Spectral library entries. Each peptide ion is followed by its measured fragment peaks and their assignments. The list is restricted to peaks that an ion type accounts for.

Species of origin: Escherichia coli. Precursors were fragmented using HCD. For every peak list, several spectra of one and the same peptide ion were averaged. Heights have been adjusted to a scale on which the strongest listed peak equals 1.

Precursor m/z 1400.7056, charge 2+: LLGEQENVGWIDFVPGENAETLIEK
101.071;0.13 imm(Q)
120.081;0.14 imm(F)
129.102;0.14 y(1)-H2O
147.113;0.18 y(1)
159.092;0.18 imm(W)
199.181;0.27 a(2)
227.175;0.25 b(2)
258.145;0.18 y(2)-H2O
276.156;0.20 y(2)
284.124;0.30 int(PGE)
284.197;0.14 b(3)
300.155;0.17 int(LGE)
389.240;0.20 y(3)
398.168;0.44 int(PGEN)
416.177;0.12 int(NAET)
428.214;0.18 int(LGEQ)
469.204;0.39 int(PGENA)
502.325;0.15 y(4)
598.246;0.53 int(PGENAE)
603.375;0.29 y(5)
670.341;0.13 b(6)
732.416;0.14 y(6)
766.378;0.17 b(7)-H2O
784.383;0.34 b(7)
883.457;0.15 b(8)
917.494;0.14 y(8)
1182.607;0.14 y(11)-H2O
1183.604;0.16 y(11)-H2O M+1
1200.610;1.00 y(11)
Estimated confidence: very high, 99%